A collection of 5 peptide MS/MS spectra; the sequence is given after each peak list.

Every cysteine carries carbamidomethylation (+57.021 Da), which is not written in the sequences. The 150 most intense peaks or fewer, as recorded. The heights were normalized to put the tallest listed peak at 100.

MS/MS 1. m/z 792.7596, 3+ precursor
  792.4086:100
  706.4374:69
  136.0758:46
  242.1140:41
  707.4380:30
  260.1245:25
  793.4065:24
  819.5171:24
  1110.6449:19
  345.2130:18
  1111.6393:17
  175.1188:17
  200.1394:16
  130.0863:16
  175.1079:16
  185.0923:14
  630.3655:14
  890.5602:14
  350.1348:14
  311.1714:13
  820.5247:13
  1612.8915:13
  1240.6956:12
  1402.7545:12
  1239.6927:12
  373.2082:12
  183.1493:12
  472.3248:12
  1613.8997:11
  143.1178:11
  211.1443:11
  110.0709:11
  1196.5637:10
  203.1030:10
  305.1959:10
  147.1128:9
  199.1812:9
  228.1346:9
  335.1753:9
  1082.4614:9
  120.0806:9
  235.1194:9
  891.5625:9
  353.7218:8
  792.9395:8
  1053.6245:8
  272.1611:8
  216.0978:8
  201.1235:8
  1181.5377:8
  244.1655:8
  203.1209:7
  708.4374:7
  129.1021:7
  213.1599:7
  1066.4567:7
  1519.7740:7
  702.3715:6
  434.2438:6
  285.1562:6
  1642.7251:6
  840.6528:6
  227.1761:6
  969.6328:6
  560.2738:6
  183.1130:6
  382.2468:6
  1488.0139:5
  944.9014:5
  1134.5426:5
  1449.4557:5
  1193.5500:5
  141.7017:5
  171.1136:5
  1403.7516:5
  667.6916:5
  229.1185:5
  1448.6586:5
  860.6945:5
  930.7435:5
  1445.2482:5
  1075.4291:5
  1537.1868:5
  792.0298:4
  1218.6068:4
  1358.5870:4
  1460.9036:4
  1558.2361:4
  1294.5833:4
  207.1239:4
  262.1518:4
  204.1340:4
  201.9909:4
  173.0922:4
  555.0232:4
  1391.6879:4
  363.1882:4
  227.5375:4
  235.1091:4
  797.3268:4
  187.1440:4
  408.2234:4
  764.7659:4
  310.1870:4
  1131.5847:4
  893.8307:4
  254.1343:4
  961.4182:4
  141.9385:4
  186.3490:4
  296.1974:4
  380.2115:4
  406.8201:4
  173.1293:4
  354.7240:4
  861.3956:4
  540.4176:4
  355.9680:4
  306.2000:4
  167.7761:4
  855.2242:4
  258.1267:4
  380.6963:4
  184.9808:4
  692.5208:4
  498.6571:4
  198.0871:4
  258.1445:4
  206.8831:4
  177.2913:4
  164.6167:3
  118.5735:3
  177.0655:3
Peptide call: (+42.01)-DGVTHIVPIYEGYALPHAILR 99%
Mass error: -2.9 ppm
Peak identities: 706.4374 y6, 136.0758 immonium Y, 707.4380 y6 M+1, 819.5171 y7, 1110.6449 y10, 345.2130 y6-NH3^2, 1111.6393 y10 M+1, 175.1188 y1, 890.5602 y8, 350.1348 int YEG, 820.5247 y7 M+1, 1612.8915 y14, 1240.6956 y11 M+1, 1402.7545 y12, 1239.6927 y11, 472.3248 y4, 1613.8997 y14 M+1, 110.0709 immonium H, 305.1959 y5^2, 891.5625 y8 M+1, 353.7218 y6^2, 1053.6245 y9, 708.4374 y6 M+2, 560.2738 int PIYEG, 1403.7516 y12 M+1, 258.1445 int GVT

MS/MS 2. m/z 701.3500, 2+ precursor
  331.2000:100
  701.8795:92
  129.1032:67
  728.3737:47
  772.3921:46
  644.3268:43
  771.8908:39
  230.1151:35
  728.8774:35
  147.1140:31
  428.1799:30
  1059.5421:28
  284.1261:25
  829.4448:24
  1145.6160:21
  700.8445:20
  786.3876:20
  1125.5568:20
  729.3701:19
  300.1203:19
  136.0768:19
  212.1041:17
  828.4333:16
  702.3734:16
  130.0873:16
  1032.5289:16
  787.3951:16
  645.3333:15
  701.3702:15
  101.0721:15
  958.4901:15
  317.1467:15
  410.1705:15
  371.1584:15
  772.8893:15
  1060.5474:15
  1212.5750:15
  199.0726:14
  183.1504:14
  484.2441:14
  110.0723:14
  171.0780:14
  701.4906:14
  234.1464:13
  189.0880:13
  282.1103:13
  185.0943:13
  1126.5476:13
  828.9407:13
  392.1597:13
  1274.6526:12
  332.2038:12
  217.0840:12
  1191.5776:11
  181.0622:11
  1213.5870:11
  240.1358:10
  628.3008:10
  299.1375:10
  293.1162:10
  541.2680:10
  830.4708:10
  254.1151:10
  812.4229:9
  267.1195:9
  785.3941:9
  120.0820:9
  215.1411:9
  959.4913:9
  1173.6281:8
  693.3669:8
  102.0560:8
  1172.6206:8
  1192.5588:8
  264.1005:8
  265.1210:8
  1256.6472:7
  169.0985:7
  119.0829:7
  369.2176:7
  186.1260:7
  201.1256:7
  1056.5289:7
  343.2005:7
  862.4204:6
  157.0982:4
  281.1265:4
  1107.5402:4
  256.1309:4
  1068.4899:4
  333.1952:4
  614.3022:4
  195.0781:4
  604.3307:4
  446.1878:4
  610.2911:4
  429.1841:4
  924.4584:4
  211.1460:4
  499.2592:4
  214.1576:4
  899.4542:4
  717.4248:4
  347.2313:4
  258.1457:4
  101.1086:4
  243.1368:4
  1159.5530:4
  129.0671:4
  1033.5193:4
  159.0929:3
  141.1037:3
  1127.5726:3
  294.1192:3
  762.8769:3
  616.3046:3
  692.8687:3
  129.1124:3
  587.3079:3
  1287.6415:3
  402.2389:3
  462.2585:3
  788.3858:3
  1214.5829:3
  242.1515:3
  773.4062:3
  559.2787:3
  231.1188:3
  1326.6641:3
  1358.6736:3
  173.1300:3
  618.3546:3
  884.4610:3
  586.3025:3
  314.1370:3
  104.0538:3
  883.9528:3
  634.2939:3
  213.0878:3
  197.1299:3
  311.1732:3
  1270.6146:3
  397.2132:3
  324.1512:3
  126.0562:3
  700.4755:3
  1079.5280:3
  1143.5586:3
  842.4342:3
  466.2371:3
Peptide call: (+43.01)-ADLTEGKPTDPSK 99%
Mass error: +5.1 ppm
Peak identities: 331.2000 y3, 129.1032 y1-H2O, 644.3268 y6, 147.1140 y1, 1059.5421 y10, 829.4448 y8, 300.1203 int DPS, 130.0873 y1-NH3, 645.3333 y6 M+1, 958.4901 y9, 1060.5474 y10 M+1, 234.1464 y2, 282.1103 int DPS-H2O, 332.2038 y3 M+1, 628.3008 b12^2, 812.4229 y8-NH3, 959.4913 y9 M+1, 1173.6281 y11 M+1, 102.0560 immonium E, 1172.6206 y11, 101.1086 immonium K, 1287.6415 y12, 314.1370 int PTD, 1270.6146 y12-NH3
Likely co-fragmented peptide: KELGLDEGVDSLK, 2+, precursor 701.88. Ions: 258.1457 b2, 347.2313 y3, 462.2585 y4, 842.4342 b8, 862.4204 y8, 1032.5289 y10, 1056.5289 b10, 1143.5586 b11, 1145.6160 y11, 1256.6472 b12, 1274.6526 y12

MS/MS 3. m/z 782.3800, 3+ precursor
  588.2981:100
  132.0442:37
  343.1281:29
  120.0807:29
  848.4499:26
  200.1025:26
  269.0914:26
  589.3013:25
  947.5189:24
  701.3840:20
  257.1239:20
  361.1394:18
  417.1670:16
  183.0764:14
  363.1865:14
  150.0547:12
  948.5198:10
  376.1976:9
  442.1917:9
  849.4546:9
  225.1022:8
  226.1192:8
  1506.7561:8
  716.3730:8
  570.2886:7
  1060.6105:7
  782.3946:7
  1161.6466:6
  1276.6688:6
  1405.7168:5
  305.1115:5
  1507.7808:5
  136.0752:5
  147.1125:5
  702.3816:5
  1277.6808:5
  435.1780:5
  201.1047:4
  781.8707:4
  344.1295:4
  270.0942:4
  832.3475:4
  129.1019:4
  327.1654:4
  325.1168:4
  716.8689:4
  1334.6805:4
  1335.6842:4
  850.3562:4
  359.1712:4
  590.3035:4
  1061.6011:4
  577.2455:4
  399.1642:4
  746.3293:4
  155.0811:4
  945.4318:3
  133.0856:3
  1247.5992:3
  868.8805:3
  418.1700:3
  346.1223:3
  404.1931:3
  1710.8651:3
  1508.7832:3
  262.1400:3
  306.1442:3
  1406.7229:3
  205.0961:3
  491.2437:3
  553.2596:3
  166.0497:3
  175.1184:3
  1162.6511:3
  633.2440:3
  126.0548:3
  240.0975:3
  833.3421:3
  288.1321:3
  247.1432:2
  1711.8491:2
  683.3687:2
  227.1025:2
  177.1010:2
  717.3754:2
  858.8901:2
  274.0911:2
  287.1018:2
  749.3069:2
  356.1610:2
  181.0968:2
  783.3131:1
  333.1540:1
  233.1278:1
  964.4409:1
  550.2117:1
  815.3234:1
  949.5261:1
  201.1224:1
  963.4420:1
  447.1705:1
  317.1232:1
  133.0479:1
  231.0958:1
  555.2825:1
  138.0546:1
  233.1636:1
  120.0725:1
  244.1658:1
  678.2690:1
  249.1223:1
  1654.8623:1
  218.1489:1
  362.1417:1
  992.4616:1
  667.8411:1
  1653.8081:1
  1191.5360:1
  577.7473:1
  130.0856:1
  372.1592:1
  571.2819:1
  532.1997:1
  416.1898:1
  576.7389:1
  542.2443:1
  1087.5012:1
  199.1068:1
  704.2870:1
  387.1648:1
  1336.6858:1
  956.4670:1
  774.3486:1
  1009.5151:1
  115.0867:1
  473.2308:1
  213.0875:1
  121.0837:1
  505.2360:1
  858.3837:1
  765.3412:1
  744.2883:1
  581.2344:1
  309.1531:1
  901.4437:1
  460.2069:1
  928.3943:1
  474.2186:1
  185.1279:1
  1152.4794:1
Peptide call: FCKAQGFTEDTIVFLPQTDK 90%
Mass error: -9.7 ppm
Peak identities: 588.2981 y5, 120.0807 immonium F, 848.4499 y7, 200.1025 int AQ, 589.3013 y5 M+1, 947.5189 y8, 701.3840 y6, 257.1239 int AQG, 363.1865 y3, 948.5198 y8 M+1, 442.1917 int PQTD, 849.4546 y7 M+1, 226.1192 int PQ, 1506.7561 y13, 570.2886 y5-H2O, 1060.6105 y9, 1161.6466 y10, 1276.6688 y11, 1405.7168 y12, 147.1125 y1, 702.3816 y6 M+1, 1277.6808 y11 M+1, 201.1047 int AQ M+1, 129.1019 y1-H2O, 327.1654 int PQT, 590.3035 y5 M+2, 346.1223 int TED, 404.1931 int AQGF, 1710.8651 y15, 262.1400 y2, 306.1442 int GFT, 1406.7229 y12 M+1, 205.0961 int GF, 491.2437 y4, 1162.6511 y10 M+1, 288.1321 int GFT-H2O, 247.1432 int VF, 683.3687 y6-H2O, 177.1010 int GF-CO, 333.1540 int QGF, 949.5261 y8 M+2, 447.1705 int TEDT, 231.0958 int TE, 249.1223 int FT, 130.0856 y1-NH3, 473.2308 y4-H2O, 213.0875 int TE-H2O, 121.0837 immonium F M+1, 309.1531 int PQT-H2O, 474.2186 y4-NH3

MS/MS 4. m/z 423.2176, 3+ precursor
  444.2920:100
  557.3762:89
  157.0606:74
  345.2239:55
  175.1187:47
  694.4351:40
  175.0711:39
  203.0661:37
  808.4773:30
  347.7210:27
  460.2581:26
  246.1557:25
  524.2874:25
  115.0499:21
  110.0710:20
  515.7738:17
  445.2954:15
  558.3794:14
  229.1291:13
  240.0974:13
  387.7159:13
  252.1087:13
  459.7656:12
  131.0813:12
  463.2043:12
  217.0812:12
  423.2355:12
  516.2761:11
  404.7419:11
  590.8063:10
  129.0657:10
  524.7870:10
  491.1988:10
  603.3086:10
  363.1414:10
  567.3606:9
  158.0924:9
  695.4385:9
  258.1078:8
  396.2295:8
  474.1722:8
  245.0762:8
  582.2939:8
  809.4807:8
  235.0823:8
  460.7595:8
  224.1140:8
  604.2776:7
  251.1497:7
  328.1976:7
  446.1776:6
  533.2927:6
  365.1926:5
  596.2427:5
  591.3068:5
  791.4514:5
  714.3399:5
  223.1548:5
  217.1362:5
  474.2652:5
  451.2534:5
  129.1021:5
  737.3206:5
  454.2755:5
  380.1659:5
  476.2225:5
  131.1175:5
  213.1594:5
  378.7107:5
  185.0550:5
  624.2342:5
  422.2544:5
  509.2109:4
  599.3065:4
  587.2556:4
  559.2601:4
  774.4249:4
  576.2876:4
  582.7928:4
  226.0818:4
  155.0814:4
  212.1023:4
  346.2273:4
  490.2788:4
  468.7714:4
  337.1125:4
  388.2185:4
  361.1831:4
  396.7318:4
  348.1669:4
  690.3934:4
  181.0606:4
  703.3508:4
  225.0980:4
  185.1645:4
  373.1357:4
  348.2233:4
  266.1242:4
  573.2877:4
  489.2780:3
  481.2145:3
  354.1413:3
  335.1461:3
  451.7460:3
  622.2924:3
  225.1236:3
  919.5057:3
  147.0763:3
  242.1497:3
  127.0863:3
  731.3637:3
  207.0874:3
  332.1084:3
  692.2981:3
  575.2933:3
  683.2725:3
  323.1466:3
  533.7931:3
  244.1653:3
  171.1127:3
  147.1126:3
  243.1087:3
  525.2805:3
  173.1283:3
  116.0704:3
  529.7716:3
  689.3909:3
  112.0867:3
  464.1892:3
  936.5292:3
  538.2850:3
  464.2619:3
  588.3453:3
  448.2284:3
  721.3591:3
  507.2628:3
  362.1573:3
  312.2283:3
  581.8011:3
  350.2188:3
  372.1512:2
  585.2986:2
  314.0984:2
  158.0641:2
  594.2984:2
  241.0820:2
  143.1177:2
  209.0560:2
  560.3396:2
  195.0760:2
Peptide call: SDEQNHLVVAR 99%
Mass error: -0.5 ppm
Peak identities: 444.2920 y4, 557.3762 y5, 345.2239 y3, 175.1187 y1, 694.4351 y6, 175.0711 a2, 203.0661 b2, 808.4773 y7, 347.7210 y6^2, 460.2581 y8-NH3^2, 246.1557 y2, 524.2874 y9-H2O^2, 110.0710 immonium H, 445.2954 y4 M+1, 558.3794 y5 M+1, 229.1291 y2-NH3, 240.0974 int EQ-H2O, 252.1087 int NH, 217.0812 int DE-CO, 404.7419 y7^2, 590.8063 y10^2, 524.7870 y9-H2O^2 M+1, 158.0924 y1-NH3, 695.4385 y6 M+1, 258.1078 int EQ, 396.2295 y7-NH3^2, 245.0762 int DE, 582.2939 y10-NH3^2, 809.4807 y7 M+1, 460.7595 y8-NH3^2 M+1, 224.1140 int NH-CO, 251.1497 int HL, 328.1976 y3-NH3, 533.2927 y9^2, 365.1926 int NHL, 591.3068 y10^2 M+1, 791.4514 y7-NH3, 223.1548 int HL-CO, 380.1659 int QNH, 213.1594 int LV, 185.0550 b2-H2O, 509.2109 int EQNH, 582.7928 y10-NH3^2 M+1, 346.2273 y3 M+1, 468.7714 y8^2, 396.7318 y7-NH3^2 M+1, 185.1645 int LV-CO, 373.1357 int DEQ, 348.2233 y6^2 M+1, 354.1413 int EQN-H2O, 919.5057 y8-NH3, 332.1084 b3, 533.7931 y9^2 M+1, 171.1127 int VA, 243.1087 int QN, 112.0867 immonium R-NH3, 936.5292 y8, 464.2619 int NHLV, 312.2283 int LVV, 581.8011 y10-H2O^2, 350.2188 int HLV, 372.1512 int EQN, 314.0984 b3-H2O, 143.1177 int VA-CO

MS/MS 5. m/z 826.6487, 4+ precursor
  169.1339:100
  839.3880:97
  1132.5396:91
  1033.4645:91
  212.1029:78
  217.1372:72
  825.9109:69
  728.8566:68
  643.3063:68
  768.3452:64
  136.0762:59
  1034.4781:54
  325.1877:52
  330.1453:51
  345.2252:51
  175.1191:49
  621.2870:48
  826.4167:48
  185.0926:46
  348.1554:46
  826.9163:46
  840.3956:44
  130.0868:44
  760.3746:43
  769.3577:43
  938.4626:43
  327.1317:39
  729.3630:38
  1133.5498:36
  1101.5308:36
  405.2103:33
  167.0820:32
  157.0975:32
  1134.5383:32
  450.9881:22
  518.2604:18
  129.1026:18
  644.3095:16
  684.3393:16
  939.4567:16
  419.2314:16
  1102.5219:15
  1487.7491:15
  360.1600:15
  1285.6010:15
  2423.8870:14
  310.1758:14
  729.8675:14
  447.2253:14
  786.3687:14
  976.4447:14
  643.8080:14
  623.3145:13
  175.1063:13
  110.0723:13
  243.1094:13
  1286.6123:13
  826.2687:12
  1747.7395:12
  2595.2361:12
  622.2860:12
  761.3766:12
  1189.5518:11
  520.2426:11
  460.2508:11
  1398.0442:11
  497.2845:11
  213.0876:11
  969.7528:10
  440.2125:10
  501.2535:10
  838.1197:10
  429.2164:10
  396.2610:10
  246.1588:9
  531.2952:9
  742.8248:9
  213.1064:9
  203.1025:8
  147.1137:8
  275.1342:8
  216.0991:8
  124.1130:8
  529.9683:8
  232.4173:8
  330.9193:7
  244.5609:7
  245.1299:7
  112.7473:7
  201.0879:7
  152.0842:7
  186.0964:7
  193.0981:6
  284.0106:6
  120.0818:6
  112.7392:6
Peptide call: GIYPAVDPLDSTSRIM(+15.99)DPNIVGSEHYDVAR 90%
Mass error: -6.7 ppm
Peak identities: 1132.5396 y10, 1033.4645 y9, 728.8566 y13^2, 136.0762 immonium Y, 325.1877 int PNI, 345.2252 y3, 175.1191 y1, 760.3746 y6, 327.1317 int DPN, 729.3630 y13^2 M+1, 1133.5498 y10 M+1, 1285.6010 y23-H2O^2, 729.8675 y13^2 M+2, 786.3687 y14^2, 976.4447 y8, 623.3145 y5, 110.0723 immonium H, 761.3766 y6 M+1, 1189.5518 y21^2, 460.2508 y4, 440.2125 int DPNI, 246.1588 y2

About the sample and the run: Taxon: Homo sapiens. Fragmentation method: HCD.